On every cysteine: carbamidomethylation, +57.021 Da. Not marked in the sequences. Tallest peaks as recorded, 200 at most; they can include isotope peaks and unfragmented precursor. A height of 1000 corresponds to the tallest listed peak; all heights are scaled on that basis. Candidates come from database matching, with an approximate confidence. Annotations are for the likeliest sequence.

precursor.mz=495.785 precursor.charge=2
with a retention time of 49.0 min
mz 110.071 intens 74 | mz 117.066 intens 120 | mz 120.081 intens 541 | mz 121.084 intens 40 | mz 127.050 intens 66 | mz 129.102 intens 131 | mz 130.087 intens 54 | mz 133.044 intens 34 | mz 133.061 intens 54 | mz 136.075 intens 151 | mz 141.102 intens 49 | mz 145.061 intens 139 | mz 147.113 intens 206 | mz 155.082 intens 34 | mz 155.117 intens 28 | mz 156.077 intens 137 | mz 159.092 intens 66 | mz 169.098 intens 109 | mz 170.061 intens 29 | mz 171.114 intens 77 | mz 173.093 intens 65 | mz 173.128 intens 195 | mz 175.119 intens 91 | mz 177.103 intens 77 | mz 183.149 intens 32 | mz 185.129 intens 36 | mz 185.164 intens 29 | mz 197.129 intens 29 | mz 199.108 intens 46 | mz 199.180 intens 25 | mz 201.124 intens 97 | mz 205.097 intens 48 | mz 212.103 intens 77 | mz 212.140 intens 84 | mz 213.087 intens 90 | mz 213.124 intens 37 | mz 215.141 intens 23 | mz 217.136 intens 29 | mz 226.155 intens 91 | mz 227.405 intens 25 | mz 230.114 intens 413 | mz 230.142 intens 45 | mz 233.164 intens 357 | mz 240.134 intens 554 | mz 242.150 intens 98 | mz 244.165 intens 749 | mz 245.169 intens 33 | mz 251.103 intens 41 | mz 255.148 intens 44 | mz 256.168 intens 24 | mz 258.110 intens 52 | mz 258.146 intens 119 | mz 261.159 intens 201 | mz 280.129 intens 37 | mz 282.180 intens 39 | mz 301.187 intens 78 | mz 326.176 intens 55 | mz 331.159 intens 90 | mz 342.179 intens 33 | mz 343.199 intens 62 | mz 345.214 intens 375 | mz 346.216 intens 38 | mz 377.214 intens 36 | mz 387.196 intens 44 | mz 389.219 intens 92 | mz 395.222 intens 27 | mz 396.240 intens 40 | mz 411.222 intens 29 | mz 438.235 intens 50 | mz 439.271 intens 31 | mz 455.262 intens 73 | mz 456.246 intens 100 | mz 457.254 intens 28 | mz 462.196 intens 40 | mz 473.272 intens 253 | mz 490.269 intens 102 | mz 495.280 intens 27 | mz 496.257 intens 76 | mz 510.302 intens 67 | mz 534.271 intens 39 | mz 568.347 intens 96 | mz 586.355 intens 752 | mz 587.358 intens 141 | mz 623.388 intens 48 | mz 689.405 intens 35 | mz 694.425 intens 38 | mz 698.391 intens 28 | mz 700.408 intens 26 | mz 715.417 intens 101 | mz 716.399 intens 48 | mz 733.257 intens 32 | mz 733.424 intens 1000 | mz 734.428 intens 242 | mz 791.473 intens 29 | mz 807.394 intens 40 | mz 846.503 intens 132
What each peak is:
| m/z | ion |
|---|---|
| 147.113 | y1 +K |
| 244.165 | y2 +P |
| 345.214 | y3 +T |
| 473.272 | y4 +Q |
| 586.355 | y5 +L |
| 733.424 | y6 +F |
| 846.503 | y7 +L |
| 145.061 | b2 +GS |
| 258.146 | b3 +L |
| 129.102 | y1-H2O |
| 130.087 | y1-NH3 |
| 226.155 | y2-H2O |
| 455.262 | y4-H2O |
| 456.246 | y4-NH3 |
| 568.347 | y5-H2O |
| 715.417 | y6-H2O |
| 716.399 | y6-NH3 |
| 127.050 | b2-H2O |
| 240.134 | b3-H2O |
| 117.066 | a2 |
| 171.114 | int(TP-CO) |
| 173.128 | int(SL-CO) |
| 199.108 | int(TP) |
| 201.124 | int(SL) |
| 212.103 | int(QT-H2O) |
| 230.114 | int(QT) |
| 233.164 | int(LF-CO) |
| 242.150 | int(LQ) |
| 261.159 | int(LF) |
| 343.199 | int(LQT) |
| 389.219 | int(FLQ) |
| 490.269 | int(FLQT) |
| 120.081 | immonium F |
| 121.084 | immonium F M+1 |
| 245.169 | y2 M+1 |
| 346.216 | y3 M+1 |
| 587.358 | y5 M+1 |
| 734.428 | y6 M+1 |
Sequence: GSLFLQTPK
Posterior probability: 99%
Modified residues: none | Calculated mass: 989.5546 Da | Backbone bonds with an ion: 7 of 8 | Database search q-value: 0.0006 | Neutral mass: 989.555 Da | Termini: one end was not made by the enzyme | Stretches of unproven order: G1-S2

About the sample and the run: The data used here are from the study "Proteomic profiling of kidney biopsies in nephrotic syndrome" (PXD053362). Sample from Homo sapiens. The sample: material: laser-microdissected kidney biopsy tissue (FFPE); clinical group: idiopathic nephrotic syndrome. Proteolysis: trypsin. Spectra were recorded on Orbitrap Exploris 480 using HCD fragmentation.